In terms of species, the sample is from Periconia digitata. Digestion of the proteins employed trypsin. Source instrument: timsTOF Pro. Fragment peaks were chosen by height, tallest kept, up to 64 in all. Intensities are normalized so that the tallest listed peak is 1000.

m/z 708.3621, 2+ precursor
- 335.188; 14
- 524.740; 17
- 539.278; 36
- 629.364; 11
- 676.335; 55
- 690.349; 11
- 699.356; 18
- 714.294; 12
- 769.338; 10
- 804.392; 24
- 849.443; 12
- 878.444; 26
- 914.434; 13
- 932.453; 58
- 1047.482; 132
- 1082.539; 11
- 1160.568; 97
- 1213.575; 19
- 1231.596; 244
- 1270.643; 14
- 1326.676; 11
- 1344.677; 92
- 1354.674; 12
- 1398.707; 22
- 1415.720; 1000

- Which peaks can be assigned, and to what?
  1415.720 = parent | 1231.596 = y11 | 1047.482 = y9 | 1160.568 = y10 | 1344.677 = y12 | 932.453 = y8 | 676.335 = y6 | 539.278 = y5 | 804.392 = y7 | 1213.575 = y11-H2O | 699.356 = parent-H2O²⁺ | 335.188 = y3 | 914.434 = y8-H2O | 1326.676 = y12-H2O

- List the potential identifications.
  ALAIDQQHGFSTK [0.99]